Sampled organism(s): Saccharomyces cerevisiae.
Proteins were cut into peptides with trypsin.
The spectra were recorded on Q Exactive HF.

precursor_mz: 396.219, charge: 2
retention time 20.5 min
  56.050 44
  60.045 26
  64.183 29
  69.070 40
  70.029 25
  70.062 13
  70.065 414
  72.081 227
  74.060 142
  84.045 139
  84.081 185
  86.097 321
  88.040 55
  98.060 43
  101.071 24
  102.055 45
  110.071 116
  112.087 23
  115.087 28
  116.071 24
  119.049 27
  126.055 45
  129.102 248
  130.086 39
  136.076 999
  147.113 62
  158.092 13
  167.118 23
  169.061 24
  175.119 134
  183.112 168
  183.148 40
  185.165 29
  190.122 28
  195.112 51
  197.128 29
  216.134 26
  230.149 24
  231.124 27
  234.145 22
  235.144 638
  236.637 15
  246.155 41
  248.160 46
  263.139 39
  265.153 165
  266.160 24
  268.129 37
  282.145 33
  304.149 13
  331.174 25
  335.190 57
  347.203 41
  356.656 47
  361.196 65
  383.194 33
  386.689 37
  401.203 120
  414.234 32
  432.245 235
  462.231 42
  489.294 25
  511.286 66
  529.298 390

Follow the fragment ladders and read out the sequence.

Precursor (2+) at m/z 396.219: neutral mass 790.423 Da.

Take water plus a proton (19.018) as the start and read the y series from the C-terminus:
y1 147.113: +128.095 = K
y2 248.160: +101.047 = T
y3 335.190: +87.030 = S
y4 432.245: +97.055 = P
y5 529.298: +97.053 = P
From the final y ion to the whole peptide (MH+): 262.13 = a mass that would fit V + Y

Partial sequence: [262.13 Da]PPSTK.

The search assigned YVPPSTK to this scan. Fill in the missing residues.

262.13: YV, 262.132 by calculation
The peptide's calculated mass is 790.423 Da.

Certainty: 0.98
Matched peaks: 60.045 is Imm-S; 70.065 is Imm-P; 72.081 is Imm-V; 74.060 is Imm-T; 84.081 is Imm-K-NH3; 129.102 is y1-H2O; 130.086 is y1-NH3; 136.076 is Imm-Y; 147.113 is y1; 167.118 is internal PP-CO; 195.112 is internal PP; 197.128 is internal VP; 230.149 is y2-H2O; 235.144 is a2; 248.160 is y2; 263.139 is b2; 265.153 is y5++; 282.145 is internal PPS; 335.190 is y3; 383.194 is internal PPST; 414.234 is y4-H2O; 432.245 is y4; 511.286 is y5-H2O; 529.298 is y5